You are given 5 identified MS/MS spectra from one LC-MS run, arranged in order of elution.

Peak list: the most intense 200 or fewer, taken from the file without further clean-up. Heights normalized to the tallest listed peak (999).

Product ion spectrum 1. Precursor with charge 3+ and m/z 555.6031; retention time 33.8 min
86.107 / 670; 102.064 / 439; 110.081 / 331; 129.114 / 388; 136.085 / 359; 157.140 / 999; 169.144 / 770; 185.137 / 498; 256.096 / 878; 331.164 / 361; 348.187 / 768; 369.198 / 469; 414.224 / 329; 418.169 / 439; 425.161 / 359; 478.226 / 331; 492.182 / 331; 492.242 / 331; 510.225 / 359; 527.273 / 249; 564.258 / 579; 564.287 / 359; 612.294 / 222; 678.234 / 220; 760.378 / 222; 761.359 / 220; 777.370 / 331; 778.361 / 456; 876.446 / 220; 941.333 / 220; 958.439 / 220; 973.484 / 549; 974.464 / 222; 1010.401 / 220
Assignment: ALSGESM[Oxidation]PVNVSENSK 0.90
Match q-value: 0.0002; Stretches of unproven order: A1-M7, N10-V11, S12-E13, N14-K16
What each peak is: y3-NH3 = 331.16, y3 = 348.19, y5 = 564.26, y7 = 777.37, y8 = 876.45, y9 = 973.48

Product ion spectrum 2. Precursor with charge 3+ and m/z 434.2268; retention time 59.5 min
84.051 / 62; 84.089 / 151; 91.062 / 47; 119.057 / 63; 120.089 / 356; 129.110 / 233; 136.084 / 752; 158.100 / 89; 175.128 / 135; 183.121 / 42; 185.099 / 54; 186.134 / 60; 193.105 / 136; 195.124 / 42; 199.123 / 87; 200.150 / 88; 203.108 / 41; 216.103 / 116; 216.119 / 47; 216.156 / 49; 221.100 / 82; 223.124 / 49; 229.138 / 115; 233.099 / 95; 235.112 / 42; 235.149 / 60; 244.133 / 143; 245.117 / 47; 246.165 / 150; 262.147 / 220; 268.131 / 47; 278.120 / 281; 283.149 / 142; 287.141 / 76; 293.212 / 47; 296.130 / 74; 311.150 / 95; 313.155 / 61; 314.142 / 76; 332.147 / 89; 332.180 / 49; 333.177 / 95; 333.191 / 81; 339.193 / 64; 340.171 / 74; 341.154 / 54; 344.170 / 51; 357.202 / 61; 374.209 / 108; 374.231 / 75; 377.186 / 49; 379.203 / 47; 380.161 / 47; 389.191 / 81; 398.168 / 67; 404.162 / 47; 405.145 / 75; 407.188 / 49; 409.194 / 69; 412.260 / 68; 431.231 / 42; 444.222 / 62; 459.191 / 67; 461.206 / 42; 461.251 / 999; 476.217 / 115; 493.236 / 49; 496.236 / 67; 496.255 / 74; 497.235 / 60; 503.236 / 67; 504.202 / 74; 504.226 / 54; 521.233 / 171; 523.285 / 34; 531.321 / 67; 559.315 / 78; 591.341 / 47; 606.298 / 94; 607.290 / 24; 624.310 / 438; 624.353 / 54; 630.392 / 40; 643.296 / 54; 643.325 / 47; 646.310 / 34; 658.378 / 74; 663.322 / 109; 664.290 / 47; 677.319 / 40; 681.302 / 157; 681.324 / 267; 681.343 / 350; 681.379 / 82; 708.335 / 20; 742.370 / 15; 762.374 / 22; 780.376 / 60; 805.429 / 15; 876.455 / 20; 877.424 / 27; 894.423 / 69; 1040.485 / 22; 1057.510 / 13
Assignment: SGVYNVGYSQAR 0.99
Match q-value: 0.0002; Stretches of unproven order: G2-V3, Q10-R12
What each peak is: b3 = 244.13, y3 = 374.21, b4 = 407.19, y4-NH3 = 444.22, y4 = 461.25, a5 = 493.24, b5-NH3 = 504.20, b5 = 521.23, y5-H2O = 606.30, y11++ = 607.29, y5 = 624.31, y6-H2O = 663.32, y6-NH3 = 664.29, b7 = 677.32, y6 = 681.32, y7-H2O = 762.37, y8-NH3 = 877.42, y8 = 894.42, y9-NH3 = 1040.49, y9 = 1057.51

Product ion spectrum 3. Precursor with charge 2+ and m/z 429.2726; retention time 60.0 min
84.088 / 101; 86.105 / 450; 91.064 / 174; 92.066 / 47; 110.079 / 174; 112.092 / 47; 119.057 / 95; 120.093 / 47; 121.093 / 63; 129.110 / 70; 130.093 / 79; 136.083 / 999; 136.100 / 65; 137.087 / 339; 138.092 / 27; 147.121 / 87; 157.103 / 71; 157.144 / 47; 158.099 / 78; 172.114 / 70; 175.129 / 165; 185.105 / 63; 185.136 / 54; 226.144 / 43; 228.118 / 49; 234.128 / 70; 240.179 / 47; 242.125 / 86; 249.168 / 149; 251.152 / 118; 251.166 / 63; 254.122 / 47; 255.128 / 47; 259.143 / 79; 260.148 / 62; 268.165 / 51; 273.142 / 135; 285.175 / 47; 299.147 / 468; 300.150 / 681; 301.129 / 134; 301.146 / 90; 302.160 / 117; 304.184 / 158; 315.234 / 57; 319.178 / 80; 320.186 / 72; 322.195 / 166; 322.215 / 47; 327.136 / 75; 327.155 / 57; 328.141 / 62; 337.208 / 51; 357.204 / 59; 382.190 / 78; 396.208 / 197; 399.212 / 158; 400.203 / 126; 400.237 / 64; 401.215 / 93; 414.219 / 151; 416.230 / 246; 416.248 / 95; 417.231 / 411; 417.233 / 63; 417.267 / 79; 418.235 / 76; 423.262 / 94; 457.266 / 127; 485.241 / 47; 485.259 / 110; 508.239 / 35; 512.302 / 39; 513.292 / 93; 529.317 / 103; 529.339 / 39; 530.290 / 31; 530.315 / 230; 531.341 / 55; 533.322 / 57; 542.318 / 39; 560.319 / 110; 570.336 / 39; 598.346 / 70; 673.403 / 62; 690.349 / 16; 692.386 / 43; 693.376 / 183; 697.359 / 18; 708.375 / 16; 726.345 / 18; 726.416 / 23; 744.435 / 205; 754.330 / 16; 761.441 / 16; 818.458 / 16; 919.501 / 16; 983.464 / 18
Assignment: IALHYIK 0.90
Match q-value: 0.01; Stretches of unproven order: I6-K7
What each peak is: y5++ = 337.21, b4-H2O = 417.27, y3 = 423.26, y4 = 560.32, b5 = 598.35, y5 = 673.40, y6 = 744.44

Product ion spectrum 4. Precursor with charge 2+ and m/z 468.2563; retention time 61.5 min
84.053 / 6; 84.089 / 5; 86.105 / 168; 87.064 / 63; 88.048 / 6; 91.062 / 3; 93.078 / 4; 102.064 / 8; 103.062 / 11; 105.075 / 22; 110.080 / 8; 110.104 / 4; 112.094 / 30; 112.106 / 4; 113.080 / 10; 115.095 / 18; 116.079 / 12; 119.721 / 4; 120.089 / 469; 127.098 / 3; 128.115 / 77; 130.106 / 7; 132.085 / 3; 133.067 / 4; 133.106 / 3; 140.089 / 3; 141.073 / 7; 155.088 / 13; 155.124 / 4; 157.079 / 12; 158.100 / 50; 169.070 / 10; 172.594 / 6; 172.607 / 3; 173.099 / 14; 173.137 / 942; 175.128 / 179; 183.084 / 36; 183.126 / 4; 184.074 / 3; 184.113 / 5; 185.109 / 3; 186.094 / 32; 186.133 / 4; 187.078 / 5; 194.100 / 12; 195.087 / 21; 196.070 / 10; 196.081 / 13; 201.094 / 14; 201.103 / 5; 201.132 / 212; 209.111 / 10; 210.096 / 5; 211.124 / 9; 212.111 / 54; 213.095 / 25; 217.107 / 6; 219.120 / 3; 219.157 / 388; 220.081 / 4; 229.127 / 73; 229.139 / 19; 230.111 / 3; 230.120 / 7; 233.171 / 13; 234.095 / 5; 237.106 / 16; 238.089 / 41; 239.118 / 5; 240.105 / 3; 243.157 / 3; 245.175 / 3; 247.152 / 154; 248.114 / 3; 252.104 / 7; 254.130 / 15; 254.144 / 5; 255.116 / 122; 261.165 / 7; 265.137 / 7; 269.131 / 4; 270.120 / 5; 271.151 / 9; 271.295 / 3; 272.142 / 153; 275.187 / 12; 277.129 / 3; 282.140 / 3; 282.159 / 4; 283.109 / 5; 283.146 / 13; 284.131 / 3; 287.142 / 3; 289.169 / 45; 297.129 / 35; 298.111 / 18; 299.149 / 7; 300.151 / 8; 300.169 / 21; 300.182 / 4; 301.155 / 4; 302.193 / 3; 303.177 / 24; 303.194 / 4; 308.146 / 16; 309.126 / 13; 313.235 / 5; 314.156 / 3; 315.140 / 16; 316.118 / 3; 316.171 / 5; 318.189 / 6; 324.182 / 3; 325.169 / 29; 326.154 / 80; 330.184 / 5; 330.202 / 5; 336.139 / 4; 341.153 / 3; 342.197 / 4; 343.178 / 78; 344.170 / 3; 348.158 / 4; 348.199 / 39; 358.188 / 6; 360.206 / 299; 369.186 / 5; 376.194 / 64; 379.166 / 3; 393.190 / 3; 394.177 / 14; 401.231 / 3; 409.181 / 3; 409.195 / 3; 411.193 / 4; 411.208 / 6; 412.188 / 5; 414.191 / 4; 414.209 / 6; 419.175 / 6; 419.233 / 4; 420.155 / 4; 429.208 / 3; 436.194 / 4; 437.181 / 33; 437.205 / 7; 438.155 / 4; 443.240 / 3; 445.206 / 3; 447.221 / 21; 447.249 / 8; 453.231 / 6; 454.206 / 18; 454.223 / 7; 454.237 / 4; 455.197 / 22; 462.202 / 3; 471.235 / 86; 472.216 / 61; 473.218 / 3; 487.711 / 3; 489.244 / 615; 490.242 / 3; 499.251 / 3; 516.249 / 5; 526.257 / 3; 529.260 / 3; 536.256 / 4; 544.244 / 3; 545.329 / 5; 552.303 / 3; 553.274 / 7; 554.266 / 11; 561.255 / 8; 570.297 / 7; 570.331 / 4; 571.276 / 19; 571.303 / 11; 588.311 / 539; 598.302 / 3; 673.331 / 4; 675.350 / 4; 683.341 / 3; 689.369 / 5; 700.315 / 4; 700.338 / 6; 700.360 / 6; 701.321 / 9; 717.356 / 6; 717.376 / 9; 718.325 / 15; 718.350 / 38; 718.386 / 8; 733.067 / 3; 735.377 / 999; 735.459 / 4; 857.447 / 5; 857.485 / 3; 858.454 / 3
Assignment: SIFVEANR 0.99
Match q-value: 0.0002; Stretches of unproven order: S1-I2, A6-R8
What each peak is: y2-H2O = 271.15, b3-H2O = 330.18, y3-NH3 = 343.18, y3 = 360.21, internal FVEA = 447.22, y4-H2O = 471.24, y4-NH3 = 472.22, y4-NH3 isotope = 473.22, y4 = 489.24, y4 isotope = 490.24, y5-H2O = 570.30, y5-NH3 = 571.28, y5 = 588.31, y6-H2O = 717.38, y6-NH3 = 718.35, y6-H2O isotope = 718.39, y6 = 735.38

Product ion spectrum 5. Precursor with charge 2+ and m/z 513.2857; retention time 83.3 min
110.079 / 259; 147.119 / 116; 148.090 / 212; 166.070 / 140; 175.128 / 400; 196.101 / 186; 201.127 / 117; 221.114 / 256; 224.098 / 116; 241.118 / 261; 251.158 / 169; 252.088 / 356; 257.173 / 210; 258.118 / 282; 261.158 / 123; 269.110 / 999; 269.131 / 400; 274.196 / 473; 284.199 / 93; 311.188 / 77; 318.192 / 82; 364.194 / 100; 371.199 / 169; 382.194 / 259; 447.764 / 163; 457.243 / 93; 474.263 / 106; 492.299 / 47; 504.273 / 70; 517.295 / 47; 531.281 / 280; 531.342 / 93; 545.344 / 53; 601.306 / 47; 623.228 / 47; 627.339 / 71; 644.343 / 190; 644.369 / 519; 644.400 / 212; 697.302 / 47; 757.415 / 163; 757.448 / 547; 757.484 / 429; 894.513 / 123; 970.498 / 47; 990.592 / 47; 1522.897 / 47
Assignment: MHLLGAEVR 0.99
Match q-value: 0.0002; Stretches of unproven order: A6-R9
What each peak is: b2 = 269.11, b3 = 382.19, y8++ = 447.76, y4-NH3 = 457.24, y4 = 474.26, precursor-H2O++ = 504.27, y5 = 531.28, y6-NH3 = 627.34, y6 = 644.37, y7 = 757.45, y8 = 894.51

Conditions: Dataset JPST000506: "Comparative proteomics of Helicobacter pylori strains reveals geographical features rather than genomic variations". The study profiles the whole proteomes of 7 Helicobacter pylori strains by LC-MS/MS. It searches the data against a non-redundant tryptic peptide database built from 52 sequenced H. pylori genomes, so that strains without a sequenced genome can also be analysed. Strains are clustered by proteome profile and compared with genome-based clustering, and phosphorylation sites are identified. The sample: organism: Helicobacter pylori. Proteolysis: trypsin.